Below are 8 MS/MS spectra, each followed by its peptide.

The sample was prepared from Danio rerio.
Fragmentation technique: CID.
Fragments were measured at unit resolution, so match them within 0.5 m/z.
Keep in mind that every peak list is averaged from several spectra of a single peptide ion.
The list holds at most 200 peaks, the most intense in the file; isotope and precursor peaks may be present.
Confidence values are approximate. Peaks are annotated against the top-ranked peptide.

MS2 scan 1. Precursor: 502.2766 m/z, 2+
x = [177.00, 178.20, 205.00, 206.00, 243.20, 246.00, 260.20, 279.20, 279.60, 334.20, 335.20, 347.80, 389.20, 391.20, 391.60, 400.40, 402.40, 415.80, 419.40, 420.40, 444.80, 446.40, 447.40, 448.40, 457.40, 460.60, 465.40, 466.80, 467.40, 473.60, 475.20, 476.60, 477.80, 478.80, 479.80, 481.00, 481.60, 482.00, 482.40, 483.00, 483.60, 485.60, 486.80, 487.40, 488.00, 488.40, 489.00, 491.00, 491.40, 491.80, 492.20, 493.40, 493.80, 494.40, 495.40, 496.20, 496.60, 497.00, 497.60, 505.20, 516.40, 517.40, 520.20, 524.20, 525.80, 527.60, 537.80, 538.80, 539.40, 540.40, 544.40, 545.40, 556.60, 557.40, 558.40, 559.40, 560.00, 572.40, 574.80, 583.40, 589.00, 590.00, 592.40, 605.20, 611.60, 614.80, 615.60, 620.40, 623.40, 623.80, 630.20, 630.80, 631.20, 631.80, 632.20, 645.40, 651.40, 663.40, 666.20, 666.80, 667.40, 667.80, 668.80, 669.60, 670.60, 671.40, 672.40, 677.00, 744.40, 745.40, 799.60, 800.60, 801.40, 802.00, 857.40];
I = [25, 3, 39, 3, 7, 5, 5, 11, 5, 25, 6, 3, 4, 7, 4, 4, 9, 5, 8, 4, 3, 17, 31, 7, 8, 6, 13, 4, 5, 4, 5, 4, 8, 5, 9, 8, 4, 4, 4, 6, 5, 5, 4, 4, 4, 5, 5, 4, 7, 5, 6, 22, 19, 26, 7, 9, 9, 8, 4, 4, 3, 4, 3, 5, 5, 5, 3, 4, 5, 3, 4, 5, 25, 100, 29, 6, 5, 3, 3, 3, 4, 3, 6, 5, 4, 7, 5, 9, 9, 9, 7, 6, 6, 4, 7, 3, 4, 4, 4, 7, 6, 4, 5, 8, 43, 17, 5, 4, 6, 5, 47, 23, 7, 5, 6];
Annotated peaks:
mz,ion
260.20,y2 +LK
557.40,y5 +PAE
279.20,y5^2
670.60,y6 +I
799.60,y7 +E
205.00,b2 +GF
334.20,b3 +E
447.40,b4 +I
544.40,b5 +P
744.40,b7 +AE
177.00,a2
493.40,precursor-H2O^2
448.40,b4 isotope
558.40,y5 isotope
671.40,y6 isotope
800.60,y7 isotope
Suggested sequence: GFEIPAELK
ID confidence: 0.99
Modified residues: none; Chemical formula: C47H74N10O14; Explained intensity: 42%; Backbone bonds with an ion: 5 of 8; Order not fixed by the main ion series: G1-F2, A6-E7, L8-K9

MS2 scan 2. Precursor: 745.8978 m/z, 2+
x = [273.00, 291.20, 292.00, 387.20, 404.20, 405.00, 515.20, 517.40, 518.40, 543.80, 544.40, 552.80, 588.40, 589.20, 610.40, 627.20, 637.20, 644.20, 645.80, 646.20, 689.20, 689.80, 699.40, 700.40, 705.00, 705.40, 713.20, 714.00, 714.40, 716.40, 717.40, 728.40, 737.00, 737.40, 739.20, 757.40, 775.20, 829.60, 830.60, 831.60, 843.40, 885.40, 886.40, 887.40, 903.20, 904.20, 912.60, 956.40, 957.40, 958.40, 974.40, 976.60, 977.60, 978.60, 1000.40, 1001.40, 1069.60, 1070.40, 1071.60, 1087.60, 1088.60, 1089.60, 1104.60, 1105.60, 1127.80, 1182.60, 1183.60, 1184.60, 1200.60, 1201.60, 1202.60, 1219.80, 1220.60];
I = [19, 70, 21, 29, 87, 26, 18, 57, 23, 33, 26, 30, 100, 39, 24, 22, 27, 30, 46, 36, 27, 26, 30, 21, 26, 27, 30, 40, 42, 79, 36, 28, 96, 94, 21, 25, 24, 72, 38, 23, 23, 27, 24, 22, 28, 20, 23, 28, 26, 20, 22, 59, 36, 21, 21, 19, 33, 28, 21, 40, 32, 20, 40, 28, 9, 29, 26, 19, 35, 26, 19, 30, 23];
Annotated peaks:
mz,ion
291.20,y3 +GSK
404.20,y4 +L
517.40,y5 +L
588.40,y6 +A
716.40,y7 +Q
829.60,y8 +L
976.60,y9 +M[+15.9949]
1104.60,y10 +Q
552.80,y10^2
1219.80,y11 +D
610.40,y11^2
645.80,y12^2 +A
387.20,b4
515.20,b5 +Q
974.40,b9
1087.60,b10 +L
1200.60,b11 +L
699.40,y7-NH3
644.20,b6-H2O
757.40,b7-H2O
885.40,b8-H2O
956.40,b9-H2O
1069.60,b10-H2O
1182.60,b11-H2O
737.00,precursor-H2O^2
518.40,y5 isotope
717.40,y7 isotope
830.60,y8 isotope
977.60,y9 isotope
1070.40,b10-H2O isotope
1088.60,b10 isotope
1105.60,y10 isotope
1201.60,b11 isotope
Suggested sequence: LSADQM[+15.9949]LQALLGSK
ID confidence: 0.99
Modified residues: oxidation on M6; Chemical formula: C63H111N17O22S; Explained intensity: 57%; Backbone bonds with an ion: 10 of 13; Order not fixed by the main ion series: L1-S2, G12-K14

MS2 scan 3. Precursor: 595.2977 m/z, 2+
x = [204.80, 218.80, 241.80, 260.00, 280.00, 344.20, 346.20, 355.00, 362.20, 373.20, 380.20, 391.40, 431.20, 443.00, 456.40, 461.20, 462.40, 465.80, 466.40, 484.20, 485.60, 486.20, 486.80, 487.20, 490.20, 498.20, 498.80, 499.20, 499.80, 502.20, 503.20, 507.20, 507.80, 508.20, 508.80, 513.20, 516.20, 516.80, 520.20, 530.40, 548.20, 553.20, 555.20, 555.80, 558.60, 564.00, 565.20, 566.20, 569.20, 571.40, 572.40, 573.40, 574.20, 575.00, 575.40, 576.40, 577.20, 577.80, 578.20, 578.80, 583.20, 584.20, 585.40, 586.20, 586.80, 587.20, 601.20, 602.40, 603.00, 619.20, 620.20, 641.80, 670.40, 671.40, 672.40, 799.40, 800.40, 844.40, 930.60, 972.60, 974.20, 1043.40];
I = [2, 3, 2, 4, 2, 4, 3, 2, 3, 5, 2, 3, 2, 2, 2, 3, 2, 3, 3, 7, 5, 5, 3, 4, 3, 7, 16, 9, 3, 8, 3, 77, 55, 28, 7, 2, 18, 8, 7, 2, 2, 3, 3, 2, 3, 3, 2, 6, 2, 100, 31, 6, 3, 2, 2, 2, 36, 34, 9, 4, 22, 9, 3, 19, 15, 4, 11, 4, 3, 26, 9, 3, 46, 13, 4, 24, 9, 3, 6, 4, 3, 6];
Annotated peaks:
mz,ion
346.20,y3 +QAK
571.40,y5 +PQ
670.40,y6 +V
799.40,y7 +E
930.60,y8 +M
516.20,y9^2 +T
260.00,b3 +AST
520.20,b5 +ME
619.20,b6 +V
844.40,b8 +PQ
972.60,b9 +Q
1043.40,b10 +A
373.20,b4-H2O
502.20,b5-H2O
601.20,b6-H2O
586.20,precursor-H2O^2
503.20,b5-H2O isotope
572.40,y5 isotope
620.20,b6 isotope
671.40,y6 isotope
800.40,y7 isotope
Suggested sequence: ASTMEVPQQAK
ID confidence: 0.99
Modified residues: none; Chemical formula: C49H84N14O18S; Explained intensity: 43%; Backbone bonds with an ion: 8 of 10; Order not fixed by the main ion series: A1-S2, P7-Q8

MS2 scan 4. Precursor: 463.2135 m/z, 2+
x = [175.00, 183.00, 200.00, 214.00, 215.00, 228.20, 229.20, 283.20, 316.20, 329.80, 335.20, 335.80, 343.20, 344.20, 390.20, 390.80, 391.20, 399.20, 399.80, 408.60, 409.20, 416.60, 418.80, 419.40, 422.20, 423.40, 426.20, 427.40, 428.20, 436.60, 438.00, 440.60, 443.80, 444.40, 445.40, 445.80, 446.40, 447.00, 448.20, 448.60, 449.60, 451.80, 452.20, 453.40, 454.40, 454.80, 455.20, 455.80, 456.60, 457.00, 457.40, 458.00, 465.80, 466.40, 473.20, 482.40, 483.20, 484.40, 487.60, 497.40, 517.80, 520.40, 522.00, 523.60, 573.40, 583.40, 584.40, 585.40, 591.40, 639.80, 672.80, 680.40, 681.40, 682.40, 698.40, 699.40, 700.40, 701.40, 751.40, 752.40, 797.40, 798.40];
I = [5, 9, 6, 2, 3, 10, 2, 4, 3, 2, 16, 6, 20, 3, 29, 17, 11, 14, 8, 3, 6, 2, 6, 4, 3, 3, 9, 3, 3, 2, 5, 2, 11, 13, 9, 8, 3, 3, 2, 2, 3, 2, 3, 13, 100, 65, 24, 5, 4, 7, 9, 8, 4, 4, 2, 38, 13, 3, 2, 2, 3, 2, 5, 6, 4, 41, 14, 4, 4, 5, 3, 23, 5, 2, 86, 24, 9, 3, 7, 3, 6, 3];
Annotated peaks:
mz,ion
335.20,y2 +C[+57.0215]R
482.40,y3 +F
583.40,y4 +T
698.40,y5 +D
797.40,y6 +V
399.20,y6^2
228.20,b3 +AGV
343.20,b4 +D
444.40,b5 +T
591.40,b6 +F
751.40,b7 +C[+57.0215]
680.40,y5-H2O
426.20,b5-H2O
573.40,b6-H2O
454.40,precursor-H2O^2
427.40,b5-H2O isotope
483.20,y3 isotope
584.40,y4 isotope
699.40,y5 isotope
752.40,b7 isotope
798.40,y6 isotope
Suggested sequence: AGVDTFC[+57.0215]R
ID confidence: 0.99
Modified residues: carbamidomethylation on C7; Chemical formula: C38H60N12O13S; Explained intensity: 53%; Backbone bonds with an ion: 6 of 7; Order not fixed by the main ion series: A1-G2

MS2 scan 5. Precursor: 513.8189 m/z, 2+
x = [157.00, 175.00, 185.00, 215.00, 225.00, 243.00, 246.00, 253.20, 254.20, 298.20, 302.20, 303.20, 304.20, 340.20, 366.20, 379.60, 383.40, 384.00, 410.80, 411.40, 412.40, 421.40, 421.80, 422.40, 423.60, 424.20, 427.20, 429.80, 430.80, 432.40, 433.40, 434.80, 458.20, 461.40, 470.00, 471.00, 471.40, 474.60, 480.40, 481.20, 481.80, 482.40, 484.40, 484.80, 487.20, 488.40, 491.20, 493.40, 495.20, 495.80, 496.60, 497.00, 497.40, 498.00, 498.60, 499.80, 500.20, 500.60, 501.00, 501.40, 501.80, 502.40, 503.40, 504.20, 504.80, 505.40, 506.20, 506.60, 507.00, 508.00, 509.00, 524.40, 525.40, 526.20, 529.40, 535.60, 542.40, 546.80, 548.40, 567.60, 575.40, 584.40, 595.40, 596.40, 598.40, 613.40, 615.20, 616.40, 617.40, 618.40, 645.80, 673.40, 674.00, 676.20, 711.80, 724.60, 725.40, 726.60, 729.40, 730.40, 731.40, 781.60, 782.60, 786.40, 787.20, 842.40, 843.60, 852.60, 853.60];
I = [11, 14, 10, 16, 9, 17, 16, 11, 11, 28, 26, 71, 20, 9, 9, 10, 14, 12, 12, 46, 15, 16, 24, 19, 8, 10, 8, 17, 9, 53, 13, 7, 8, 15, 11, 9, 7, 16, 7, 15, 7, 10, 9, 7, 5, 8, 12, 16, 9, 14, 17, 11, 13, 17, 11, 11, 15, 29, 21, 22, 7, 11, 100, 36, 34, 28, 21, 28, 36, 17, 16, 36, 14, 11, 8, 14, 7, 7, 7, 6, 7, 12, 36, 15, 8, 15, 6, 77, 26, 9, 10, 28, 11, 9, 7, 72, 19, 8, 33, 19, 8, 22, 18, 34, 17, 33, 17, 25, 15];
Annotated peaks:
mz,ion
175.00,y1 +R
303.20,y3 +GA
432.40,y4 +E
503.40,y5 +A
616.40,y6 +L
729.40,y7 +L
842.40,y8 +I
185.00,b2 +AI
298.20,b3 +I
411.40,b4 +L
524.40,b5 +L
595.40,b6 +A
724.60,b7 +E
781.60,b8 +G
852.60,b9 +A
598.40,y6-H2O
383.40,a4
504.80,precursor-H2O^2
412.40,b4 isotope
433.40,y4 isotope
504.20,y5 isotope
525.40,b5 isotope
596.40,b6 isotope
617.40,y6 isotope
725.40,b7 isotope
730.40,y7 isotope
843.60,y8 isotope
853.60,b9 isotope
Suggested sequence: AIILLAEGAR
ID confidence: 0.99
Modified residues: none; Chemical formula: C46H83N13O13; Explained intensity: 45%; Backbone bonds with an ion: 8 of 9; Order not fixed by the main ion series: A1-I2

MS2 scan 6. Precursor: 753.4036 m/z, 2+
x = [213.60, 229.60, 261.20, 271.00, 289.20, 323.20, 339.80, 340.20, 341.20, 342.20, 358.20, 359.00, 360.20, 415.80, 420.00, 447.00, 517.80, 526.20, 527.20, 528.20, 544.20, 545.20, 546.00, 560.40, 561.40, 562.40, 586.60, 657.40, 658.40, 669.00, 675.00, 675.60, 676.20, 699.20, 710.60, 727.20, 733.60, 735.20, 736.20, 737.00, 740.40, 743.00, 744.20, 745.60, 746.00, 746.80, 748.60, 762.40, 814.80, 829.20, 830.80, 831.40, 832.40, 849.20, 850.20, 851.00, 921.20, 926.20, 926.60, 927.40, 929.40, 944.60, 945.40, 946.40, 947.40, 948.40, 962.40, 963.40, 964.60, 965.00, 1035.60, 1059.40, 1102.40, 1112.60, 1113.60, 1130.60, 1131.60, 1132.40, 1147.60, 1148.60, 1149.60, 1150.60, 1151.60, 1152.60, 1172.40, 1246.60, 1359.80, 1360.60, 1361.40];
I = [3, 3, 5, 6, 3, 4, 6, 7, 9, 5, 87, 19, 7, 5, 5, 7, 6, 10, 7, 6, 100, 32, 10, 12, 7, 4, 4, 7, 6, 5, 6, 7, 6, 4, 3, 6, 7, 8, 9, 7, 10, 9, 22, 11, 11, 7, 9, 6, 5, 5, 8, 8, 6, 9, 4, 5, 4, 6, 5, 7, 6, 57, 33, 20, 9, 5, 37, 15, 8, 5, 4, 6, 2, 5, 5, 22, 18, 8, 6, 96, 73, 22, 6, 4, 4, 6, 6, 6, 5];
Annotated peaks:
mz,ion
261.20,y2 +NK
358.20,y3 +P
544.20,y4 +W
1059.40,y9
560.40,b5
762.40,b7 +DS
849.20,b8 +S
962.40,b9 +I
1148.60,b10 +W
1359.80,b12 +PN
340.20,y3-H2O
341.20,y3-NH3
526.20,y4-H2O
929.40,y8-NH3
944.60,b9-H2O
1130.60,b10-H2O
545.20,y4 isotope
850.20,b8 isotope
945.40,b9-H2O isotope
963.40,b9 isotope
1131.60,b10-H2O isotope
1149.60,b10 isotope
Suggested sequence: AVYLLDSSIWPNK
ID confidence: 0.99
Modified residues: none; Chemical formula: C71H108N16O20; Explained intensity: 58%; Backbone bonds with an ion: 8 of 12; Order not fixed by the main ion series: A1-L4, D6-S7

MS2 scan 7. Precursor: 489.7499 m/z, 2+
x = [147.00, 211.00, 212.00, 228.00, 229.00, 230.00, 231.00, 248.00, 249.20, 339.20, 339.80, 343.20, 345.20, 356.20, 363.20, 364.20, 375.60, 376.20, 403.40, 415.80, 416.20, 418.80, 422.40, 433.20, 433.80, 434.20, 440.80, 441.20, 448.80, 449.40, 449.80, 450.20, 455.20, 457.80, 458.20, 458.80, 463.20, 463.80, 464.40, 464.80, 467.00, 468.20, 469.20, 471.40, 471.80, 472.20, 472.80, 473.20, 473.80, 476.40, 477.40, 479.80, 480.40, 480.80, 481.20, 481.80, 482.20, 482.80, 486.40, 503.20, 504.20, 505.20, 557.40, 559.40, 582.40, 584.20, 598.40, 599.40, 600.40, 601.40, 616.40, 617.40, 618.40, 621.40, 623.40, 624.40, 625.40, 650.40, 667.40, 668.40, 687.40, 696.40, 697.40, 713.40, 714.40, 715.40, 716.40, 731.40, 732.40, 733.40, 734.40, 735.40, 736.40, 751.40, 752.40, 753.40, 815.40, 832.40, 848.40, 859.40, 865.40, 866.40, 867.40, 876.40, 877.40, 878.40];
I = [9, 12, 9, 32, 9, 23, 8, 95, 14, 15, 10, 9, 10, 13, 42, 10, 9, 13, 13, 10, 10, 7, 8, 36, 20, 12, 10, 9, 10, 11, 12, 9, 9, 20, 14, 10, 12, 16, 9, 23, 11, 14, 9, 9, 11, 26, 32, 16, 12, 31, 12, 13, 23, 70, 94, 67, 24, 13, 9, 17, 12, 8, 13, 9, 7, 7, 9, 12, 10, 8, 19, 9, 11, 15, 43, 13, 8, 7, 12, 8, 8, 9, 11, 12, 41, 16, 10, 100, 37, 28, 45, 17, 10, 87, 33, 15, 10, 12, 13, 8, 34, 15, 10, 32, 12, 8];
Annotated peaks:
mz,ion
147.00,y1 +K
248.00,y2 +T
363.20,y3 +D
476.40,y4 +L
623.40,y5 +M[+15.9949]
751.40,y6 +Q
865.40,y7 +N
433.20,y7^2
228.00,b2 +IN
356.20,b3 +Q
503.20,b4 +M[+15.9949]
616.40,b5 +L
731.40,b6 +D
832.40,b7 +T
339.20,b3-NH3
598.40,b5-H2O
713.40,b6-H2O
815.40,b7-NH3
481.20,precursor-H2O^2
364.20,y3 isotope
477.40,y4 isotope
617.40,b5 isotope
624.40,y5 isotope
732.40,b6 isotope
752.40,y6 isotope
866.40,y7 isotope
Suggested sequence: INQM[+15.9949]LDTK
ID confidence: 0.99
Modified residues: oxidation on M4; Chemical formula: C40H71N11O15S; Explained intensity: 41%; Backbone bonds with an ion: 7 of 7; Order not fixed by the main ion series: none

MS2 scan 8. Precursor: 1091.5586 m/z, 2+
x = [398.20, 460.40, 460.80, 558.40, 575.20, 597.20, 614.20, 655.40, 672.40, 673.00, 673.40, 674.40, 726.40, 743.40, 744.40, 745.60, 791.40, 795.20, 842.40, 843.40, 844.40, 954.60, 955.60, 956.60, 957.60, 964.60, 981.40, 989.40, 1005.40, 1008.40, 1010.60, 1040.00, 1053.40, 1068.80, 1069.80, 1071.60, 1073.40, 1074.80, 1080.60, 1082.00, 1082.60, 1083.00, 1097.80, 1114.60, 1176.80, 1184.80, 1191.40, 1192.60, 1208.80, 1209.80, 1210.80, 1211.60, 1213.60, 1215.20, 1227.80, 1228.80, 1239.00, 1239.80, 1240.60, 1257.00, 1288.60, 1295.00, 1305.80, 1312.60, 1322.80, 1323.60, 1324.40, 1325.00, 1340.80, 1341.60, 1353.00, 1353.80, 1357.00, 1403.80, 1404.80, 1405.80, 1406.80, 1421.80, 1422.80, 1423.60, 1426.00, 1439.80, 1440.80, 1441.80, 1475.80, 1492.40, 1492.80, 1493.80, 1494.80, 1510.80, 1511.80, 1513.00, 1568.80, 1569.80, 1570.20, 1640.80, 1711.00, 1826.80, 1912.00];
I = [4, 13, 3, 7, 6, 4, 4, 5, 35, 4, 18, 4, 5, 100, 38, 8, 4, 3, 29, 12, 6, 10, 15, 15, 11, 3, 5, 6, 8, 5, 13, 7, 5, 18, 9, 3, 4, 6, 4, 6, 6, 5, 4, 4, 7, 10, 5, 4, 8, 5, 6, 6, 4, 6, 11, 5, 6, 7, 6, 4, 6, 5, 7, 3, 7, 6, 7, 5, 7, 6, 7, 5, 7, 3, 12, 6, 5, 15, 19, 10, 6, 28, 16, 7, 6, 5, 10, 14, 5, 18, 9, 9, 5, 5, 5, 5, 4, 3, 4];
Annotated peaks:
mz,ion
460.40,y4
575.20,y5 +D
672.40,y6 +P
743.40,y7 +A
842.40,y8 +V
955.60,y9 +I
1068.80,y10 +I
1568.80,y15
1711.00,y17 +AA
1114.60,b12
1227.80,b13 +I
1340.80,b14 +I
1439.80,b15 +V
1510.80,b16 +A
558.40,y5-NH3
655.40,y6-NH3
726.40,y7-NH3
1322.80,b14-H2O
1421.80,b15-H2O
1422.80,b15-NH3
1492.80,b16-H2O
1493.80,b16-NH3
1082.60,precursor-H2O^2
744.40,y7 isotope
843.40,y8 isotope
1069.80,y10 isotope
1228.80,b13 isotope
1440.80,b15 isotope
1494.80,b16-NH3 isotope
1511.80,b16 isotope
1569.80,y15 isotope
Suggested sequence: AGSQQAASENGIIIVAPDTSPR
ID confidence: 0.99
Modified residues: none; Chemical formula: C91H152N28O34; Explained intensity: 54%; Backbone bonds with an ion: 9 of 21; Order not fixed by the main ion series: A1-Q5, S8-I12, T19-R22